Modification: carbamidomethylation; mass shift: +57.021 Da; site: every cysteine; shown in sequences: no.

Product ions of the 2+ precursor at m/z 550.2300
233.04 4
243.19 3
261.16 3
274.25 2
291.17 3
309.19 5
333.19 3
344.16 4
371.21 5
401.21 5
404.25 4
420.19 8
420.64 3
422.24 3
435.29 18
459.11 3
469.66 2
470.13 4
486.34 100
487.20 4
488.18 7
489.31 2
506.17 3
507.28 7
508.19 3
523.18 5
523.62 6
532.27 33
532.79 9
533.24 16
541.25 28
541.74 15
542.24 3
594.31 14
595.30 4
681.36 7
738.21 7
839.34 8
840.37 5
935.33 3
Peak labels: {"a2": 233.04, "b2-18": 243.19, "b2": 261.16, "y3": 333.19, "b3-18": 344.16, "b4-18": 401.21, "y4": 420.19, "b5-18": 488.18, "b5": 506.17, "y5": 507.28, "y5 iso1": 508.19, "precursor-18^2+": 541.25, "y6": 594.31, "y6 iso1": 595.30, "y7": 681.36, "y9": 839.34, "y9 iso1": 840.37, "b10-18": 935.33}
Possible sequences: {"EMTGSSSSGEK": "99%"}
Modifications: none
Molecular formula: C41H70N12O21S
Explained intensity: 32%
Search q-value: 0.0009
From protein: AtTam37 zinc finger domain-containing protein (AB1Y20_019816, A0AB34JSX2)
Organism: Prymnesium parvum

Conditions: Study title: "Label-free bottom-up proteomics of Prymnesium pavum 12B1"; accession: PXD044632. The sample was sourced from Prymnesium parvum. Conditions of this sample: strain: 12B1; material: lyophilized cell pellet; extract: tryptic peptides (urea/SDS lysate). Proteins were digested with trypsin. Instrument = Orbitrap Fusion; fragmentation = CID. Fragment masses are of low resolution, good to about 0.5 m/z.